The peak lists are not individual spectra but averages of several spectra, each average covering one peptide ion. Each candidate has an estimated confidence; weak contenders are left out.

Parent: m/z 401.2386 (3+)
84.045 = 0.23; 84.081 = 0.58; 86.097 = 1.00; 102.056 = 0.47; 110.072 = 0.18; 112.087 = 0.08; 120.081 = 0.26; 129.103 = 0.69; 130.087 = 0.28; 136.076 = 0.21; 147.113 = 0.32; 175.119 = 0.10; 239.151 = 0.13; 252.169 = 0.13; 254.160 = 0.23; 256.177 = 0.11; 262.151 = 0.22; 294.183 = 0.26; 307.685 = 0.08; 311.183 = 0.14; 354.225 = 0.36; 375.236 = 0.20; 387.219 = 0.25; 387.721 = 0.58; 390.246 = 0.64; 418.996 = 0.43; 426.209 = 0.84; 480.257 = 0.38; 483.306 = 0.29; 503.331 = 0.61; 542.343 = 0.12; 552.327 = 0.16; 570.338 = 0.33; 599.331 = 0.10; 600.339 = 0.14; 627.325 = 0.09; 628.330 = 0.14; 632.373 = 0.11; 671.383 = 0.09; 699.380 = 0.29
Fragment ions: 147.113: y1 +K, 390.246: y3 +SR, 503.331: y4 +I, 252.169: y4^2, 632.373: y5 +E, 256.177: b2 +VR, 483.306: b4 +LN, 570.338: b5 +S, 699.380: b6 +E, 129.103: y1-H2O, 130.087: y1-NH3, 307.685: y5-H2O^2, 239.151: b2-NH3, 120.081: b2-NH3^2, 552.327: b5-H2O, 542.343: a5, 671.383: a6, 84.045: imm E-H2O, 84.081: imm K-NH3, 86.097: imm L/I, 102.056: imm E, 112.087: imm R-NH3
Candidate peptides:
  VRLNSEISRK	confident, 99%
Modifications: none
Formula: C50H92N18O16
Calculated mass: 1200.6939 Da
Share of listed intensity explained: 59%
From protein: D-alanyl-D-alanine endopeptidase (pbpG, P0AFI5)
Position in protein: 105-114
Residues the ladder does not order: V1-R2, L3-N4, S8-R9

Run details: The sample is from Escherichia coli. Method used for fragmentation: HCD.